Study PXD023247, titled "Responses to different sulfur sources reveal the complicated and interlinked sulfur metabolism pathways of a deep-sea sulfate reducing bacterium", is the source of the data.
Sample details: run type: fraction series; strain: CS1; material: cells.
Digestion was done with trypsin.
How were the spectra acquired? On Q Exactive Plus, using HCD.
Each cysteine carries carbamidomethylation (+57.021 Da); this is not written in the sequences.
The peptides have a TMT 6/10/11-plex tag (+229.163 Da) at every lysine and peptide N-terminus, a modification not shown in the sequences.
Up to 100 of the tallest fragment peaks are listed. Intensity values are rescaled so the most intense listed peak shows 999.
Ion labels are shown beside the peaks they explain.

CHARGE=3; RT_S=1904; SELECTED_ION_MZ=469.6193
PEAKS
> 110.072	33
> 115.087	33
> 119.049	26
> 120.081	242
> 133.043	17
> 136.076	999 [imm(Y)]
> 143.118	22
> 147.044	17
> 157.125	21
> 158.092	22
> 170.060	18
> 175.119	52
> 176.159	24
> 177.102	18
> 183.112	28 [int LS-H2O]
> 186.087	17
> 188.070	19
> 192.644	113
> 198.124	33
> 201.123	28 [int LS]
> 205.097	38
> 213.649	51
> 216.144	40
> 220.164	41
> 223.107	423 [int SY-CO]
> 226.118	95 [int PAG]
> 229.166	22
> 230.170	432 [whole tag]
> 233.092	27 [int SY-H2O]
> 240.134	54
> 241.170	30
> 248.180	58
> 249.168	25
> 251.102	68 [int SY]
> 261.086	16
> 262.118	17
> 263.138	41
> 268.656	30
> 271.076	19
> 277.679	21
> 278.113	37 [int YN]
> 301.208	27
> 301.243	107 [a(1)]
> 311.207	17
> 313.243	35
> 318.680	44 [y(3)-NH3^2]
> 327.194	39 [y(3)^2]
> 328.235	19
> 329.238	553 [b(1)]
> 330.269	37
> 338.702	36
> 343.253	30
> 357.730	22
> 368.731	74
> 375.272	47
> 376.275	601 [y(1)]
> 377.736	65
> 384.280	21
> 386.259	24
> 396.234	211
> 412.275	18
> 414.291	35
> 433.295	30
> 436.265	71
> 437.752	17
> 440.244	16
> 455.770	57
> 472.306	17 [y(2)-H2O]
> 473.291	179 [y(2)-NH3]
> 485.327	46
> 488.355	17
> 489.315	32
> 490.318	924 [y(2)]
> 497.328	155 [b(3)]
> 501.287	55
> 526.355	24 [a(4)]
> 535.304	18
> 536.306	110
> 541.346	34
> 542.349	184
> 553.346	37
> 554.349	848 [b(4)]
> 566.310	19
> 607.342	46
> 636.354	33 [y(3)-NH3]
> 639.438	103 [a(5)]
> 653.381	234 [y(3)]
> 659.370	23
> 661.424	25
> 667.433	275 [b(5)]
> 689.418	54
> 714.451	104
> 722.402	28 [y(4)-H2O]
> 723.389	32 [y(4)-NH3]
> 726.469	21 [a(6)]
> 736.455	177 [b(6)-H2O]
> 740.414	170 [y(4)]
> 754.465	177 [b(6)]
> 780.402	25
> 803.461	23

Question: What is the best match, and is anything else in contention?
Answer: VPAGLSYNK (0.99)

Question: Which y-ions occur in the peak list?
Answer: y1, y2, y3 and y4.

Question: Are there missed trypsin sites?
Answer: Missed cleavages: none.

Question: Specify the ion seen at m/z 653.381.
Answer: The annotation at m/z 653.381 is y(3), which stands for the last 3 residues (YNK), charge 1+.